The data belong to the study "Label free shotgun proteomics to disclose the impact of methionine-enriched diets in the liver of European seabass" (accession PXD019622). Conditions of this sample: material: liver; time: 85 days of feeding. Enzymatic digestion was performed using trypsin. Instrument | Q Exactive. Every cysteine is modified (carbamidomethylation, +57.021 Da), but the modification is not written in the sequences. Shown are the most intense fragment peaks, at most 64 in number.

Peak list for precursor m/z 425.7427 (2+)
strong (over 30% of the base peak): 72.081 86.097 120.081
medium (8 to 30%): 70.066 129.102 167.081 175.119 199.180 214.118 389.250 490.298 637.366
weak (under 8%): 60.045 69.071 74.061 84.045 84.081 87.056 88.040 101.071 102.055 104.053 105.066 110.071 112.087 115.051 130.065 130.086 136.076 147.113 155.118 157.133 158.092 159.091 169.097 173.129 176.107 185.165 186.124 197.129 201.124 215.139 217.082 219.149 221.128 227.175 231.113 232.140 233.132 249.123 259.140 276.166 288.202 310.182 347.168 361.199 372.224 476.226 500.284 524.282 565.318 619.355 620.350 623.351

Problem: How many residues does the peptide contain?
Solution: Residue count: 7.

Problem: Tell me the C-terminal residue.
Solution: The residue is arginine (R).

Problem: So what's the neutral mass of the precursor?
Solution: 849.471 Da, where the mass equals 2 times (m/z − 1.00728).

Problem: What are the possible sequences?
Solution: NVLTFTR
Certainty: fairly high, 90%

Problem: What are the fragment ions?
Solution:
175.119 y1
276.166 y2
524.282 y4
637.366 y5
214.118 b2
158.092 y1-NH3
259.140 y2-NH3
619.355 y5-H2O
310.182 y5-H2O++
87.056 a1
186.124 a2
197.129 LT-H2O internal
215.139 LT internal
221.128 TF-CO internal
231.113 TF-H2O internal
249.123 TF internal
72.081 imm V
74.061 imm T
86.097 imm L/I
112.087 imm R-NH3
120.081 imm F

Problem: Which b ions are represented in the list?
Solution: b2.

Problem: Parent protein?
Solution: THAP domain containing 12b (thap12b, A0A8P4KL87), residues 476 to 482.

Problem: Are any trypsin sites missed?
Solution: It has none.